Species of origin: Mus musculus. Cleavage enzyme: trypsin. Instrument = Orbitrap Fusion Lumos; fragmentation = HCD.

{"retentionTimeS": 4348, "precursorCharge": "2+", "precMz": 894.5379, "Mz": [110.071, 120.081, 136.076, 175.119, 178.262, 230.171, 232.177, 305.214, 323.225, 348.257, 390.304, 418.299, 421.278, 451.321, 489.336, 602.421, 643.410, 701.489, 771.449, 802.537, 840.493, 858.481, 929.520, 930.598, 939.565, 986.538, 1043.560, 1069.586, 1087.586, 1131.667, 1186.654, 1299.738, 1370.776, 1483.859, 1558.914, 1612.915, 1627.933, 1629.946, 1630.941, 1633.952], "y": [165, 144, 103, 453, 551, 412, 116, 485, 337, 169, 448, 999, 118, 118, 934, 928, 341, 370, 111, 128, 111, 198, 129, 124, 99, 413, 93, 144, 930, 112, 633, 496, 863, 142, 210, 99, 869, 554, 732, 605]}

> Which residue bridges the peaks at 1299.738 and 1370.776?
For a gap of 71.038, the match is alanine (A), with residue mass 71.037.

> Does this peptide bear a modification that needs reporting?
Yep: a TMTpro tag on the N-terminus.

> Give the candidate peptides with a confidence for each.
(tmtpro)-LALVTGASGGIGAAVAR (high, 99%)

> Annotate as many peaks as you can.
y1 (175.119), whole tag (305.214), a1 (390.304), b1 (418.299), b2 (489.336), b3 (602.421), b4 (701.489), y9 (771.449), b5 (802.537), y10 (858.481), y11 (929.520), b7 (930.598), y12 (986.538), y13-H2O (1069.586), y13 (1087.586), b10 (1131.667), y14 (1186.654), y15 (1299.738), y16 (1370.776)